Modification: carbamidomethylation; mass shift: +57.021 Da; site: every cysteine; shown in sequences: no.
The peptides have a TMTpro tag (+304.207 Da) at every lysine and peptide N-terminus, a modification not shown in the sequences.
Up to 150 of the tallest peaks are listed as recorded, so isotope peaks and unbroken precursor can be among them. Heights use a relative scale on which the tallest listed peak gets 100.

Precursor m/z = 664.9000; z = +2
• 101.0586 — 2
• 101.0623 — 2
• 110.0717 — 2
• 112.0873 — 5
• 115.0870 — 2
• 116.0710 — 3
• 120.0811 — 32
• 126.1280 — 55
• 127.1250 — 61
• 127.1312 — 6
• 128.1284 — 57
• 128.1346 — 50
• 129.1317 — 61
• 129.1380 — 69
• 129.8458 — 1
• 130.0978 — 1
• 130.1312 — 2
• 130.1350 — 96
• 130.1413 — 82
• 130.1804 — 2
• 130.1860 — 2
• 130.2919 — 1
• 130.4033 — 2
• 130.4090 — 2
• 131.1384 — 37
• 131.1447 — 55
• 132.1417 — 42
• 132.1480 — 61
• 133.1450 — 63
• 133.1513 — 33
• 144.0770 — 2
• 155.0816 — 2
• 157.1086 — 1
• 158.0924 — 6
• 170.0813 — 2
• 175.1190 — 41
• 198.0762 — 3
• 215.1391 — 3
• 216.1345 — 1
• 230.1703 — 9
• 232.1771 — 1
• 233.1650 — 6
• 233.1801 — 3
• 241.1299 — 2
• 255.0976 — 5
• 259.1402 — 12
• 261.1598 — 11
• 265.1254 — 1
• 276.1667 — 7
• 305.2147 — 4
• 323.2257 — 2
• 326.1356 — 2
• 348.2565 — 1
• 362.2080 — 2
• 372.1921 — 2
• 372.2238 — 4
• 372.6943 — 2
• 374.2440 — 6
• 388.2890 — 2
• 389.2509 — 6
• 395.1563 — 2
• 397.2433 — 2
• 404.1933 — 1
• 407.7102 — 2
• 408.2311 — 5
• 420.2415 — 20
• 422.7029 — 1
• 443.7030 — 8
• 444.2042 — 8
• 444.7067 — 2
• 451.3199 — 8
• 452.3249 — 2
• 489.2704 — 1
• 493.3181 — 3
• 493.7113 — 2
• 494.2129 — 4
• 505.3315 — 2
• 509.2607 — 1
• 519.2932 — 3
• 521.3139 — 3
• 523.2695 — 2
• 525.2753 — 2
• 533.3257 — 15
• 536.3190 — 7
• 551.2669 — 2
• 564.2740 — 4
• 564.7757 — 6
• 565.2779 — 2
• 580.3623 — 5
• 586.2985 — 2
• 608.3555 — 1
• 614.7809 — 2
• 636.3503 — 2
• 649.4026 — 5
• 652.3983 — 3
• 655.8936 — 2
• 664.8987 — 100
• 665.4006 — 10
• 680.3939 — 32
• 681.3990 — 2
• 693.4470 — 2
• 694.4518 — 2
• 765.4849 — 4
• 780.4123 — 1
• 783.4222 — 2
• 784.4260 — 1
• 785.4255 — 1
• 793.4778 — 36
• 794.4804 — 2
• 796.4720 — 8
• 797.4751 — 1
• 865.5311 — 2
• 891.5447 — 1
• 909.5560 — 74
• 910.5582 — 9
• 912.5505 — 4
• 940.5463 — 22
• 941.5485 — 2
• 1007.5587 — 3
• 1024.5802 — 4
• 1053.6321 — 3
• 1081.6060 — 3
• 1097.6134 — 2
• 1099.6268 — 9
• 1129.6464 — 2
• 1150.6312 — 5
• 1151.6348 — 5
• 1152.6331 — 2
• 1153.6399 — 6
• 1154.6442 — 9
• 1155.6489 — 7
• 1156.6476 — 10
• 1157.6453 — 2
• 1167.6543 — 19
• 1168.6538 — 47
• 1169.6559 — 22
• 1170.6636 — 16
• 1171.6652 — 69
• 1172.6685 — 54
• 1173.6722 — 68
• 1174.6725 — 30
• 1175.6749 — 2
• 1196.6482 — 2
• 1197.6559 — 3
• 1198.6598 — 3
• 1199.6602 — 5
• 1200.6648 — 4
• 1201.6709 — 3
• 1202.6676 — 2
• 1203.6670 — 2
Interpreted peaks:
  664.8987 parent^2
  130.1350 reporter
  130.1413 reporter
  909.5560 y7
  129.1380 reporter
  133.1450 reporter
  132.1480 reporter
  127.1250 reporter
  129.1317 reporter
  128.1284 reporter
  126.1280 reporter
  131.1447 reporter
  128.1346 reporter
  132.1417 reporter
  175.1190 y1
  131.1384 reporter
  793.4778 b4
  133.1513 reporter
  680.3939 b3
  120.0811 immonium F
  940.5463 b5
  420.2415 b1
  533.3257 b2
  259.1402 y2-NH3
  261.1598 int IF
  665.4006 parent^2 iso1
  910.5582 y7 iso1
  796.4720 y6
  276.1667 y2
  536.3190 y4
  374.2440 int IFL
  158.0924 y1-NH3
  389.2509 y3
  127.1312 reporter
  233.1650 int IF-CO
  112.0873 immonium R-NH3
  649.4026 y5
  408.2311 int FLF
  372.2238 y3-NH3
  765.4849 a4
  912.5505 a5
  305.2147 cleaved tag
  652.3983 a3
  1053.6321 b6
  519.2932 y4-NH3
  521.3139 int IFLF
  215.1391 int IT
  794.4804 b4 iso1
  362.2080 int FIT
  655.8936 parent-H2O^2
  130.1312 reporter
  505.3315 a2
  681.3990 b3 iso1
  941.5485 b5 iso1
  891.5447 y7-H2O
  157.1086 y1-H2O
  797.4751 y6 iso1
Sequences that fit:
- DIFLFITR, probability 99%
Calculated monoisotopic mass: 1327.7825 Da
Precursor mass error: +2.2 ppm
Explained intensity: 70%
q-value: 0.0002
Species: Homo sapiens
Observed mass: 1327.785 Da
Order not shown by the fragments: none

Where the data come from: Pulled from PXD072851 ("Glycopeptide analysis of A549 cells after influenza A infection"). The enzyme used for digestion was trypsin. Fragmentation was carried out by HCD.